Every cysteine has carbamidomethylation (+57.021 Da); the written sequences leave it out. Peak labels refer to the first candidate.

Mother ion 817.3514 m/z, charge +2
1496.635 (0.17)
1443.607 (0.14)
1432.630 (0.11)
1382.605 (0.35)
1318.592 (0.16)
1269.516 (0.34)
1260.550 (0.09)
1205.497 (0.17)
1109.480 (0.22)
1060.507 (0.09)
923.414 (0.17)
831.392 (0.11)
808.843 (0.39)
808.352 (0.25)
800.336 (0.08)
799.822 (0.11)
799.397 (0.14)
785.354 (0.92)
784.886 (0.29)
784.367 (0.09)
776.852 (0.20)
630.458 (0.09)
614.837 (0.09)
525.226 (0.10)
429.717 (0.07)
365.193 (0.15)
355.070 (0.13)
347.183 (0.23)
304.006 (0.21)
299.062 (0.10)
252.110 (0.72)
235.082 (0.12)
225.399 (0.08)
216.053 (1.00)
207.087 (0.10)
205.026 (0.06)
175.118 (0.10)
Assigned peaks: {"175.118": "y1", "235.082": "b2-NH3", "252.110": "b2", "347.183": "b3-H2O", "365.193": "b3", "525.226": "b4", "785.354": "precursor-CH4SO²⁺", "808.352": "precursor-H2O²⁺", "808.843": "precursor-NH3²⁺", "923.414": "y7", "1109.480": "y9", "1269.516": "y10", "1318.592": "y11-CH4SO", "1382.605": "y11", "1432.630": "y12-CH4SO", "1496.635": "y12"}
Best match: HNLCGETEEEM[Oxidation]IR
Confidence: 99%
Competing matches: none in contention
Formula: C64H104N20O26S2
Theoretical neutral mass: 1632.6872 Da
Error: +0.6 ppm
Observed mass: 1632.688 Da
Residues whose order the peaks leave open: G5-E6, T7-I12

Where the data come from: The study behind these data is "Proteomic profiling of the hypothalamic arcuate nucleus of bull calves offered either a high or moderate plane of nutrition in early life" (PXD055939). Source organism: Bos taurus. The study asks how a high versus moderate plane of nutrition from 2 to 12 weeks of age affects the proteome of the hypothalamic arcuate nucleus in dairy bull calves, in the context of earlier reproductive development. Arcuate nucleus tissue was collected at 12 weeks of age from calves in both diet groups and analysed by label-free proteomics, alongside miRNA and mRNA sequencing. Conditions of this sample: material: hypothalamic arcuate nucleus. The protein sample was treated with trypsin for digestion. How were the spectra acquired? On Q Exactive HF, using HCD.